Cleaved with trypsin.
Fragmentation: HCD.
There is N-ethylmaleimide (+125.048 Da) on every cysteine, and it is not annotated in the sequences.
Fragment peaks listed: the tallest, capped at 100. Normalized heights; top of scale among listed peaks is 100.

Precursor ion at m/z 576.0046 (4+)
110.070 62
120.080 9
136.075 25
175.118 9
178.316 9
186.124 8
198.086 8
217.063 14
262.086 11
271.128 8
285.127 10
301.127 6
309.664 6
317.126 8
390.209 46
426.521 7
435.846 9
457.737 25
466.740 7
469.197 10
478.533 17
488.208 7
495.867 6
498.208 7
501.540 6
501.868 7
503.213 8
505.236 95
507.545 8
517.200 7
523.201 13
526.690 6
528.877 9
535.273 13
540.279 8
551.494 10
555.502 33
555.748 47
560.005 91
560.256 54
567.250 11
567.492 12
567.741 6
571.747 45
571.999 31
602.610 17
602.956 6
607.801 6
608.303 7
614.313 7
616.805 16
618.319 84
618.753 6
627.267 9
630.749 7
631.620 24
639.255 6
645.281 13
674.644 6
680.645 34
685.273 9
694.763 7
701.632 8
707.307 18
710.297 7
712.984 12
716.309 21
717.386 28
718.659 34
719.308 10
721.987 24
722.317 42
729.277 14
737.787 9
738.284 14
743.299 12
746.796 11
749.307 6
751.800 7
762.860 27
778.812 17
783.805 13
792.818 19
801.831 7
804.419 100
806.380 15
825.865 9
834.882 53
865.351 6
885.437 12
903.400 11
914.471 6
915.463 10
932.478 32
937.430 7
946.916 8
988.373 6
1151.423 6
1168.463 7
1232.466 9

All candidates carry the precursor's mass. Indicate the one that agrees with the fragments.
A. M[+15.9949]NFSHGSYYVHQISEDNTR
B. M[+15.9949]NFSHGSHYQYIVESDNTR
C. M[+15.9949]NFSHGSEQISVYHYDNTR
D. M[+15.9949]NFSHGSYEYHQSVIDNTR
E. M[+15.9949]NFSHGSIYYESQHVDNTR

Chosen: D (M[+15.9949]NFSHGSYEYHQSVIDNTR).

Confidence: 0.99
Fragment assignments: [(175.118, "y1"), (390.209, "y3"), (505.236, "y4"), (618.319, "y5"), (309.664, "y5²⁺"), (717.386, "y6"), (804.419, "y7"), (932.478, "y8"), (466.740, "y8²⁺"), (535.273, "y9²⁺"), (616.805, "y10²⁺"), (762.860, "y12²⁺"), (806.380, "y13²⁺"), (834.882, "y14²⁺"), (602.610, "y15³⁺"), (631.620, "y16³⁺"), (680.645, "y17³⁺"), (718.659, "y18³⁺"), (262.086, "b2"), (317.126, "b5²⁺"), (1232.466, "b10"), (685.273, "b11²⁺"), (792.818, "b13²⁺"), (528.877, "b13³⁺"), (488.208, "y4-NH3"), (914.471, "y8-H2O"), (915.463, "y8-NH3"), (457.737, "y8-H2O²⁺"), (607.801, "y10-H2O²⁺"), (198.086, "b2-CH4SO"), (526.690, "b9-NH3²⁺"), (1168.463, "b10-CH4SO"), (783.805, "b13-H2O²⁺"), (560.005, "prec-CH4SO⁴⁺"), (571.747, "prec-NH3⁴⁺"), (301.127, "internal YH"), (110.070, "immonium H"), (120.080, "immonium F"), (136.075, "immonium Y"), (560.256, "prec-CH4SO⁴⁺ iso1"), (571.999, "prec-NH3⁴⁺ iso1"), (608.303, "y10-H2O²⁺ iso1")]